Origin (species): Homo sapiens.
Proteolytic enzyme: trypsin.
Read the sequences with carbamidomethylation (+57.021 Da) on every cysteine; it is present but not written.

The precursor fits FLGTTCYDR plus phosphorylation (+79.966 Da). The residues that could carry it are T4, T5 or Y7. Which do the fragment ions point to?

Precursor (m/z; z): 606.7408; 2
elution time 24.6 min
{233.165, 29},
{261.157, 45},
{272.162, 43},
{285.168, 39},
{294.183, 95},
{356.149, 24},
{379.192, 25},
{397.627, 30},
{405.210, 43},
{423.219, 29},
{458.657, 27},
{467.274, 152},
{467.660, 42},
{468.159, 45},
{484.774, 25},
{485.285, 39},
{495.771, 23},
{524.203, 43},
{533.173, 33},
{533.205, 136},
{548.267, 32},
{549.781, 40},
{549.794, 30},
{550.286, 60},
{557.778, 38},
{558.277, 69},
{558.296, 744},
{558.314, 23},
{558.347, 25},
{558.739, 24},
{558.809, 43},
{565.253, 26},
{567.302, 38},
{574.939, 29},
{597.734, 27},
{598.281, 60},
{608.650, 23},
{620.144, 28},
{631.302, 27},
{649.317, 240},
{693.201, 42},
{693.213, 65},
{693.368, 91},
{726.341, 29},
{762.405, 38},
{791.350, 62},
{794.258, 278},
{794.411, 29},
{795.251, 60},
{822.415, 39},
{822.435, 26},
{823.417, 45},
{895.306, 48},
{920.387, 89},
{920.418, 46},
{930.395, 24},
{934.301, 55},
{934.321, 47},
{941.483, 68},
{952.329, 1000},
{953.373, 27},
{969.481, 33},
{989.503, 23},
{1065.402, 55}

Y7 is the site: FLGTTCY(ph)DR. Supporting ion data: y3 at 533.173 and y4 at 693.201. Fit: Y7, not T5. The signal assigned to y3 at 533.173, y4 at 693.201 and y5 at 794.258 is compatible with Y7 and not with T4.

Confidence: confident, 99%
Fragment matches: a2 233.165 | b2 261.157 | internal LGT 272.162 | y5^2+ 397.627 | y7-18^2+ 467.660 | y7-17^2+ 468.159 | y8-18^2+ 524.203 | y3 533.173 | y8^2+ 533.205 | precursor-18^2+ 597.734 | y4 693.201 | y5 794.258 | y6 895.306 | y7-18 934.321 | y7 952.329 | y8 1065.402